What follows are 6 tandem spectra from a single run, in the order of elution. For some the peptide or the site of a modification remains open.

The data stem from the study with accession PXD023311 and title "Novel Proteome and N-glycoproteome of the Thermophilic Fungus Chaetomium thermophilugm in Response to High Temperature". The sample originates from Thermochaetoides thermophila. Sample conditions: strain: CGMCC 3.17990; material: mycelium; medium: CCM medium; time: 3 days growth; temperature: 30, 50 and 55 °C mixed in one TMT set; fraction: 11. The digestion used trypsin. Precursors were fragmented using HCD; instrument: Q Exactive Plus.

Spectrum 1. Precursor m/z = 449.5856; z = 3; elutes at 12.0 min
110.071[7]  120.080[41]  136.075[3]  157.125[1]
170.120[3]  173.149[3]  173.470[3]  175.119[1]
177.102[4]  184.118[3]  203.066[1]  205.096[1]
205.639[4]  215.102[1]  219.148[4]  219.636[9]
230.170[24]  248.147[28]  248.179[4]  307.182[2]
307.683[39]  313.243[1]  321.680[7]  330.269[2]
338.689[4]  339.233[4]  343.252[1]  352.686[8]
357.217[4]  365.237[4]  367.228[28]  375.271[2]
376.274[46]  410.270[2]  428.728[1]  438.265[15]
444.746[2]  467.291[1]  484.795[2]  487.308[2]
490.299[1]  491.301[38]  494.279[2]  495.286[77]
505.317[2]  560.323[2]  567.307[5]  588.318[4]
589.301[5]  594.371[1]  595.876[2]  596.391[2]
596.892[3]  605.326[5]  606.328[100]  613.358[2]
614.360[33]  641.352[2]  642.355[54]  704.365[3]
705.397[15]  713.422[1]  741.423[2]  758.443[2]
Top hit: [+229.1629]-HAGFVN[+0.9840]DK[+229.1629]
Chance of being right: 99%
Molecular formula: C55[13C]8H97N13[15N]2O17; Monoisotopic mass: 1345.7396 Da; Share of listed intensity explained: 81%; Organism: Chaetomium thermophilum
What each peak is: y3 = 606.328, b3 = 495.286, b4 = 642.355, y1 = 376.274, imm(F) = 120.080, y2 = 491.301, a4 = 614.360, b1 = 367.228, b3^2 = 248.147, intact tag = 230.170, b2 = 438.265, y4 = 705.397, b2^2 = 219.636, b4^2 = 321.680, imm(H) = 110.071, y3-NH3 = 589.301, y3-H2O = 588.318, a1 = 339.233, int GF-CO = 177.102, b1^2 = 184.118, b5 = 741.423, a2 = 410.270, int VN[+0.9840] = 215.102, b6^2 = 428.728, a3 = 467.291, int GF = 205.096

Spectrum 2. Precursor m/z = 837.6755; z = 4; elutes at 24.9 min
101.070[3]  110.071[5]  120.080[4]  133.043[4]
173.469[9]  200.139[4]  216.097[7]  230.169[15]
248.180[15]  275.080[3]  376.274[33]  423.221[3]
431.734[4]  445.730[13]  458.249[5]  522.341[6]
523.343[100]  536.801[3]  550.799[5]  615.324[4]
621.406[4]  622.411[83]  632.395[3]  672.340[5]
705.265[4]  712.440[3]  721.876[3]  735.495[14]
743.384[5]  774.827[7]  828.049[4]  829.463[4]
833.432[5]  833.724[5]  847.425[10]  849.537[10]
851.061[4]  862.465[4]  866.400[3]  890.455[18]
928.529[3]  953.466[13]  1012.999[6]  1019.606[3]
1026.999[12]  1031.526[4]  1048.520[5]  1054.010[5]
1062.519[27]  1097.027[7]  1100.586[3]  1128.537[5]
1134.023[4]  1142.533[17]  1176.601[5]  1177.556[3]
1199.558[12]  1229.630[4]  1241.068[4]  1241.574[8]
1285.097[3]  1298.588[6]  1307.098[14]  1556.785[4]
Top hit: not identified

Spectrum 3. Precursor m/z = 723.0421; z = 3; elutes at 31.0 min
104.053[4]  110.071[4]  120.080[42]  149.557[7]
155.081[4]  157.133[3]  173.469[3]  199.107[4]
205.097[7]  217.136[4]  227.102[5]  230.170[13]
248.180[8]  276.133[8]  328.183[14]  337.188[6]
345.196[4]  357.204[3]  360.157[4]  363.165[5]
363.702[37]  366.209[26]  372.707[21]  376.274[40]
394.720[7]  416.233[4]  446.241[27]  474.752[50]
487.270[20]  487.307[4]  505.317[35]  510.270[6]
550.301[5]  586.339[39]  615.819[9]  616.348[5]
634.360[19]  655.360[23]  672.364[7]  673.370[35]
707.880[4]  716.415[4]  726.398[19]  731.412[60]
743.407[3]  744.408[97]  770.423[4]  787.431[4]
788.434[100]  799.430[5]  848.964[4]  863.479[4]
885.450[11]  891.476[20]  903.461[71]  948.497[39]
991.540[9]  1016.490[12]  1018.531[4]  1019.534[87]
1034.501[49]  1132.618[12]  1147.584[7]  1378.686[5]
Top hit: [+229.1629]-DAAVSAFGAIMDGPEEK[+229.1629] selected as M+1
Chance of being right: 99%
Molecular formula: C89[13C]8H154N20[15N]2O31S; Monoisotopic mass: 2165.1080 Da; Share of listed intensity explained: 80%; Organism: Chaetomium thermophilum
What each peak is: y5 = 788.434, b6 = 744.408, b9 = 1019.534, y6 = 903.461, y4 = 731.412, y7 = 1034.501, imm(F) = 120.080, y1 = 376.274, b8 = 948.497, b4 = 586.339, y2 = 505.317, b5 = 673.370, y4^2 = 366.209, b5-H2O = 655.360, b7 = 891.476, b3 = 487.270, b6-H2O = 726.398, y3 = 634.360, intact tag = 230.170, b10 = 1132.618, y7-H2O = 1016.490, y6-H2O = 885.450, a9 = 991.540, int AFG = 276.133, y8 = 1147.584, y5^2 = 394.720, int FG = 205.097, int PE = 227.102, y3-H2O = 616.348, int SAFG = 363.165, b12 = 1378.686, b2 = 416.233, a7 = 863.479, int GP = 155.081, int PE-CO = 199.107, imm(M) = 104.053, a6 = 716.415, y2-H2O = 487.307, y5-H2O = 770.423, int IMD = 360.157, b1 = 345.196, y4-H2O^2 = 357.204

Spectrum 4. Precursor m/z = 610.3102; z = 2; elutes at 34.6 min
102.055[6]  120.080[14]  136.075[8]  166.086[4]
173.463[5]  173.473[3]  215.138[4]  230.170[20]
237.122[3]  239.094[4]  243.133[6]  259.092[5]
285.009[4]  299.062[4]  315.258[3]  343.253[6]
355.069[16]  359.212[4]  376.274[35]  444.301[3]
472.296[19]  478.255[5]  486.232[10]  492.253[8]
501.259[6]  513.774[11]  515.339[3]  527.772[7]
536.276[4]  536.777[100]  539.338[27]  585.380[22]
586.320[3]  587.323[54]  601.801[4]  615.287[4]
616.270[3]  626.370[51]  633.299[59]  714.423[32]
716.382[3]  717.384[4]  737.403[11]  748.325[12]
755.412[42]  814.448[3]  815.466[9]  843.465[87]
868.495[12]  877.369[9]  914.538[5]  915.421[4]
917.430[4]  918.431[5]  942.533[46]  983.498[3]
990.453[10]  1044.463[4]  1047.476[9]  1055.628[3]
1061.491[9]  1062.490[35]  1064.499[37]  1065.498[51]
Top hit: not identified

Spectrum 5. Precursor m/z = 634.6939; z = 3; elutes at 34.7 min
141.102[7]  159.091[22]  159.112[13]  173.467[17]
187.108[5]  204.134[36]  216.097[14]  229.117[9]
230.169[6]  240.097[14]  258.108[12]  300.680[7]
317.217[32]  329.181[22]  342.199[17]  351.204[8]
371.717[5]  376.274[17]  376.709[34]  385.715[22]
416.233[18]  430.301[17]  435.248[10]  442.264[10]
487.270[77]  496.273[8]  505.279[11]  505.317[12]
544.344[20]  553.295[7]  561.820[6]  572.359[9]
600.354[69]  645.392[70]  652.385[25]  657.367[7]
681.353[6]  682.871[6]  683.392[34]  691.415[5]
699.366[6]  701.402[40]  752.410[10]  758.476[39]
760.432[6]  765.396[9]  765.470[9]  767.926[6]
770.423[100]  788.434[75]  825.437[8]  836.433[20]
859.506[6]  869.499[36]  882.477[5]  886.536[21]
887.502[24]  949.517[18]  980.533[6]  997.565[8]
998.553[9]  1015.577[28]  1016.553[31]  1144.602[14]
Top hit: [+229.1629]-AYATEALWLFEK[+229.1629] selected as M+2
Chance of being right: 90%
Molecular formula: C86[13C]8H140N16[15N]2O23; Monoisotopic mass: 1899.0548 Da; Share of listed intensity explained: 11%; Organism: Chaetomium thermophilum
What each peak is: y3 = 652.385, imm(W) = 159.091, b6 = 836.433, b7 = 949.517, y1 = 376.274, y2 = 505.317, b5 = 765.396, y4 = 765.470, intact tag = 230.169

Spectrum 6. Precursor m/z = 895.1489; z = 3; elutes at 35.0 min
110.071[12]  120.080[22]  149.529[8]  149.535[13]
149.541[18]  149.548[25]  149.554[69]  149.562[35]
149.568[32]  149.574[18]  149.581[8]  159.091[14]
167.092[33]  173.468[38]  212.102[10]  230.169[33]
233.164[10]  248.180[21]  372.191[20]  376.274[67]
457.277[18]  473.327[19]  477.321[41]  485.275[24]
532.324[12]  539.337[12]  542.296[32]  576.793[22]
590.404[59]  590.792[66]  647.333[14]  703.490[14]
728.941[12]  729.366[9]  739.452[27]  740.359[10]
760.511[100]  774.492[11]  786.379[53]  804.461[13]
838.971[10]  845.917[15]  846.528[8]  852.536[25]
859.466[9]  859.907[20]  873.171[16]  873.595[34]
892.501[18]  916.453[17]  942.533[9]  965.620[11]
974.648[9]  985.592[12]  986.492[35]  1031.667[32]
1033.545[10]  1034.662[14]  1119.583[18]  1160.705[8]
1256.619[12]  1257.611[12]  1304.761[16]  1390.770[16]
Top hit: [+229.1629]-QVSPESEH[+57.0215]IYDFILSLYK[+229.1629]
Chance of being right: 75%
What each peak is: y1 = 376.274, b8^2 = 590.792, b11^2 = 786.379, b7 = 986.492, intact tag = 230.169, y4 = 739.452, y5 = 852.536, imm(F) = 120.080, b12^2 = 859.907, b13^2 = 916.453, y9 = 1390.770, b9^2 = 647.333, imm(H) = 110.071, y2 = 539.337, y6 = 965.620